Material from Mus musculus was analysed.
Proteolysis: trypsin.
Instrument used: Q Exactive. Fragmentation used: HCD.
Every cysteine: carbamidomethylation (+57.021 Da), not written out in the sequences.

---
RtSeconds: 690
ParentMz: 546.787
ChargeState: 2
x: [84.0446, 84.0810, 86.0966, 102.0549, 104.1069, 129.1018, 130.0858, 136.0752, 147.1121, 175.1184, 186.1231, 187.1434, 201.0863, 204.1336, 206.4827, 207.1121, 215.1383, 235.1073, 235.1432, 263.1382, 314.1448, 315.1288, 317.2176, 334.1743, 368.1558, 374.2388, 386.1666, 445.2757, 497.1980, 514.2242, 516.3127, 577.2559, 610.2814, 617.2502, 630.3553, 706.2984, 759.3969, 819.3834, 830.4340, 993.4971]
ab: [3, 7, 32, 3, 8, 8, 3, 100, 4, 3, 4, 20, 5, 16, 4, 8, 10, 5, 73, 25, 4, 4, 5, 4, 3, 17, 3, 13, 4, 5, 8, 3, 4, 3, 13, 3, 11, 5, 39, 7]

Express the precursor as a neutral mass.
Neutral mass = 2 × (m/z − 1.00728) = 1091.559 Da.

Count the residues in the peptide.
Length: 11 residues.

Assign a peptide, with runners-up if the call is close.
{"VYAENAAGIGK": "firm"}

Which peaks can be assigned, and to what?
147.1121 → y1
204.1336 → y2
317.2176 → y3
374.2388 → y4
445.2757 → y5
516.3127 → y6
630.3553 → y7
759.3969 → y8
830.4340 → y9
993.4971 → y10
263.1382 → b2
334.1743 → b3
577.2559 → b5
129.1018 → y1-H2O
130.0858 → y1-NH3
186.1231 → y2-H2O
235.1432 → a2
201.0863 → AE internal
207.1121 → YA-CO internal
235.1073 → YA internal
314.1448 → NAAG internal
315.1288 → AEN internal
386.1666 → AENA internal
84.0446 → imm E-H2O
84.0810 → imm K-NH3
86.0966 → imm L/I
102.0549 → imm E
136.0752 → imm Y

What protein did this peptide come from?
Titin (Ttn, A2ASS6), residues 28533 to 28543.